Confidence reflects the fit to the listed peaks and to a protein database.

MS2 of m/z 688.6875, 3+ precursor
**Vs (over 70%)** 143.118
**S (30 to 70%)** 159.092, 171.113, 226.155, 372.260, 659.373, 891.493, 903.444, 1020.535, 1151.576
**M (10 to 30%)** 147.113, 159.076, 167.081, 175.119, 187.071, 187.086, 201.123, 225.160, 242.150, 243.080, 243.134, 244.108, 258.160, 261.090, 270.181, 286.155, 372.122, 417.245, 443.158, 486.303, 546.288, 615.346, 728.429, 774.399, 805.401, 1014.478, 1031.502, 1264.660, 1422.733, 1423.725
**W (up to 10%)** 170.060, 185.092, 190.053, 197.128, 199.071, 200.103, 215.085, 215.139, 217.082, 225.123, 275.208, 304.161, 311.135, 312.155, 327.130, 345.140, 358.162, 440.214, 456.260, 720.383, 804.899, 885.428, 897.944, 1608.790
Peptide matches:
  GIVWGEGTLMEYLENPKK (0.99)
PTMs: none
Elemental formula: C94H146N22O28S
Monoisotopic mass: 2063.0398 Da
Precursor neutral mass: 2063.041 Da
Residues the ladder does not order: G1-I2, G5-E6, G7-T8
Fragment annotation: a2 (143.118), imm(W) (159.092), b2 (171.113), y8 (1020.535), y9 (1151.576), y7 (891.493), PK internal (226.155), y3 (372.260), y10 (1264.660), b3 (270.181), y6 (728.429), y4 (486.303), VW-CO internal (258.160), y12 M+1 (1423.725), y12 (1422.733), y5 (615.346), y1 (147.113), GE internal (187.071), WG internal (244.108), GT internal (159.076), y14^2 M+1 (805.401), VW internal (286.155), LE internal (243.134), TL internal (215.139), TL-H2O internal (197.128), y14^2 (804.899), y15^2 (897.944), y14 (1608.790), GEGT internal (345.140), y2 (275.208), LE-H2O internal (225.123), b4 (456.260)
Probably mixed in: EMEAQLSELQEDLELER, charge 3, m/z 687.99; its peaks: y1 (175.119), b2 (261.090), y2 (304.161), y3 (417.245), y4 (546.288), y5 (659.373), y6 (774.399), y7 (903.444), y8 (1031.502)

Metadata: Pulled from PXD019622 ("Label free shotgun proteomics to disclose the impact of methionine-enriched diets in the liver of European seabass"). This sample is of Dicentrarchus labrax origin. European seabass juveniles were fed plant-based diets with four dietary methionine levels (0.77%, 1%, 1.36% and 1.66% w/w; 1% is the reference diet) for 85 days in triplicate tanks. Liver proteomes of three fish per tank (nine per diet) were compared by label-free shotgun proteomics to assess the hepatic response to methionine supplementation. Sample conditions: material: liver; time: 85 days of feeding. The digesting enzyme was trypsin. Spectrometer: Q Exactive.